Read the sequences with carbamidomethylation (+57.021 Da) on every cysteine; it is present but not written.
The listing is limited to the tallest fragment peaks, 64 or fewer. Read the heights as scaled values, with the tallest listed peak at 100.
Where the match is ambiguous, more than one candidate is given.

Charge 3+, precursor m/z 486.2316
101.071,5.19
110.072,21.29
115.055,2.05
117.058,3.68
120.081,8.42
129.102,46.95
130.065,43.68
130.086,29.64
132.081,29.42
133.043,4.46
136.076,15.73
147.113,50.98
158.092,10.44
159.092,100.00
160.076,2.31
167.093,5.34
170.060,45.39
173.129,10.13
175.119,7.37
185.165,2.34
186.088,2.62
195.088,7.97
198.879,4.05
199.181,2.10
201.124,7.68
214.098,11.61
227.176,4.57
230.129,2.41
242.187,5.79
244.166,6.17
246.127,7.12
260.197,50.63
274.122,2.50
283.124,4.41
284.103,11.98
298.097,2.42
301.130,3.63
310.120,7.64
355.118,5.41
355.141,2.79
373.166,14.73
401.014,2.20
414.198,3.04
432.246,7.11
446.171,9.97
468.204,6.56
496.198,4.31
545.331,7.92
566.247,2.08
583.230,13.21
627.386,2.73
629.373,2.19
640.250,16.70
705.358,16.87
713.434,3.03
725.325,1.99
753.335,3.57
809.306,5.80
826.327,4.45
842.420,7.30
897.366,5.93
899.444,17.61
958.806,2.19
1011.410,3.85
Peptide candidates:
- WNAWGHCIGDIK, 99%
Modifications: only the fixed ones
Share of listed intensity explained: 58%
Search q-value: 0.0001
Labelled peaks: 110.072 imm. H; 129.102 y1-H2O; 130.086 y1-NH3; 133.043 imm. C(cam); 147.113 y1; 158.092 int. NA-CO; 159.092 imm. W; 167.093 int. GH-CO; 186.088 int. NA; 195.088 int. GH; 242.187 y2-H2O; 246.127 int. CI-CO; 260.197 y2; 274.122 int. CI; 284.103 b2-NH3; 298.097 int. HC; 301.130 b2; 355.118 int. GHC; 355.141 b3-NH3; 432.246 y4; 446.171 int. CIGD; 468.204 int. GHCI; 545.331 y5; 705.358 y6; 842.420 y7; 899.444 y8

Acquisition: Sample: Schistosoma mansoni. Sample conditions: material: esophageal fragment; time: adult, 45 days after mouse infection. The digestion used trypsin.